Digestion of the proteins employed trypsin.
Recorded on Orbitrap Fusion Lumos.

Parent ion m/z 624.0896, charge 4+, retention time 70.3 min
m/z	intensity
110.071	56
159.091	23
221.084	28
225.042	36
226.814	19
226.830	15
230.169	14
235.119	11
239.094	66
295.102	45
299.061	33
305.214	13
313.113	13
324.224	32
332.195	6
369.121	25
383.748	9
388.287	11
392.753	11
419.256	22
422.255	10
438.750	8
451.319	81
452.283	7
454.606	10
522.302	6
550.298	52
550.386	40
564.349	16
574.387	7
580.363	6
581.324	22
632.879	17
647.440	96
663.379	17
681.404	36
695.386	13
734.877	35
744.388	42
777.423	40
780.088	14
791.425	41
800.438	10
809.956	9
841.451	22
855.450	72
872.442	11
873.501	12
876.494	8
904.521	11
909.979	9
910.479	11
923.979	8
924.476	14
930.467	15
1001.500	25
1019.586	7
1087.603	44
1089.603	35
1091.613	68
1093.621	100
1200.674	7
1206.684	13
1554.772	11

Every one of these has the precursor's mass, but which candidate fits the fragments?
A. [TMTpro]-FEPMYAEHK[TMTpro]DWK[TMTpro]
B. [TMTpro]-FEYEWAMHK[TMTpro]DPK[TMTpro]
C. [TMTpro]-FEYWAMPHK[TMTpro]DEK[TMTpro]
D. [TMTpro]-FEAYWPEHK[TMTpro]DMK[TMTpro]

Option C, [TMTpro]-FEYWAMPHK[TMTpro]DEK[TMTpro].

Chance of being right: 0.99
Annotated peaks: 110.071 is imm H, 159.091 is imm W, 305.214 is cleaved tag, 422.255 is y(5)+++, 451.319 is y(1)+, 452.283 is b(1)+, 454.606 is y(6)+++, 564.349 is y(4)++, 580.363 is y(2)+, 581.324 is b(2)+, 632.879 is y(5)++, 681.404 is y(6)++, 695.386 is y(3)+, 744.388 is b(3)+, 930.467 is b(4)+, 1001.500 is b(5)+